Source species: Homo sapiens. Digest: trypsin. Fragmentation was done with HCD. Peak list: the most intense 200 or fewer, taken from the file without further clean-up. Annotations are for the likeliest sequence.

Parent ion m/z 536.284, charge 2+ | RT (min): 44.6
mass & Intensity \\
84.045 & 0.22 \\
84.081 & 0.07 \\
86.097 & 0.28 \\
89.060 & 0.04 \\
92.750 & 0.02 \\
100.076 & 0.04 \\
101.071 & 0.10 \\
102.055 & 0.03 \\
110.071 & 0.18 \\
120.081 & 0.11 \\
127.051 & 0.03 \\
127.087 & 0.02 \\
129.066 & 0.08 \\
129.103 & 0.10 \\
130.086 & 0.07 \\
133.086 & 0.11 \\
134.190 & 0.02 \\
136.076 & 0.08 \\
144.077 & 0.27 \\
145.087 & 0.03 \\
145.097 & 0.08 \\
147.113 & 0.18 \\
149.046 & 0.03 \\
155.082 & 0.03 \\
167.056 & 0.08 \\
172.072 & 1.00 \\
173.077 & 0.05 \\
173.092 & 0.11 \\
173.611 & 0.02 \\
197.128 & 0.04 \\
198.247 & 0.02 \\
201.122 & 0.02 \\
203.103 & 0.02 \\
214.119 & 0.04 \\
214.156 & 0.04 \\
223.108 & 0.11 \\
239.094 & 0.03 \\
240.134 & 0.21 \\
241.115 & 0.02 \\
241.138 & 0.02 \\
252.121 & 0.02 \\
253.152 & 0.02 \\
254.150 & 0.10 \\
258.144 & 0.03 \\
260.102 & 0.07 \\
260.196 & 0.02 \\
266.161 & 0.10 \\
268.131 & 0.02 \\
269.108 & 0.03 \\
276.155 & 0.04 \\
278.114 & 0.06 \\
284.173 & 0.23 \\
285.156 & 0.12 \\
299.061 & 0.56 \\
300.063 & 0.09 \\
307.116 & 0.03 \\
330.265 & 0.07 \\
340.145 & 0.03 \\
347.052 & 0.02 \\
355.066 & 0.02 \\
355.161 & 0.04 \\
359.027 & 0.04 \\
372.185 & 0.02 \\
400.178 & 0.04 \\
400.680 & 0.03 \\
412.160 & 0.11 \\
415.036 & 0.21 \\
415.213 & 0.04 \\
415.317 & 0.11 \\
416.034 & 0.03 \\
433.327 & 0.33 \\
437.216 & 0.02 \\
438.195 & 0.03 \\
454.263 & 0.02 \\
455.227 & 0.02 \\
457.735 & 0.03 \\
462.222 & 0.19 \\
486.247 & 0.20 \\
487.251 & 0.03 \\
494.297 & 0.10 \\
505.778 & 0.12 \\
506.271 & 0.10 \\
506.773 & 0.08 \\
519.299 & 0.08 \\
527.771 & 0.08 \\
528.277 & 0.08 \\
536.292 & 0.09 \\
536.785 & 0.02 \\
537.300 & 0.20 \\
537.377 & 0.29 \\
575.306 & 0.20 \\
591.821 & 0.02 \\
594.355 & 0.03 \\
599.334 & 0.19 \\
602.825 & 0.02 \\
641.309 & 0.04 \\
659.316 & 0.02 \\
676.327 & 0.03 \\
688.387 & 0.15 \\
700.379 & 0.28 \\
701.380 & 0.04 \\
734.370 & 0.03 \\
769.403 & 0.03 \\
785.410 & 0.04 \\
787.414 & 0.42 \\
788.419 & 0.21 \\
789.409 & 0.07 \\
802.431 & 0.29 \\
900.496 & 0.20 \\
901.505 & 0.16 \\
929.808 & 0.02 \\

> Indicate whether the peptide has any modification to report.
Yes. The peptide carries the following: carbamylation on the N-terminus.

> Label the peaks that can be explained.
172.072 b1, 787.414 y7, 700.379 y6, 86.097 Imm-L/I, 144.077 a1, 284.173 y2, 84.045 Imm-Q-17, 788.419 y7 13C, 486.247 y4, 900.496 y8, 599.334 y5, 110.071 Imm-H, 147.113 y1, 901.505 y8 13C, 285.156 b2, 101.071 Imm-Q, 266.161 y2-18, 129.103 y1-18, 527.771 precursor-17^2, 528.277 precursor-17^2 13C, 84.081 Imm-K-17, 130.086 y1-17, 173.077 b1 13C, 355.161 b3-17, 415.213 y3, 701.380 y6 13C, 769.403 y7-18, 487.251 y4 13C, 340.145 internal AMH, 268.131 b2-17, 372.185 b3, 455.227 b4-18

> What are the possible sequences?
[Carbamyl]-QISTLAMHK
Posterior probability: 99%

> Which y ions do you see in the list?
y1, y2, y3, y4, y5, y6, y7 and y8.

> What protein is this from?
Zinc finger protein 143 (ZNF143, P52747), residues 428 to 436.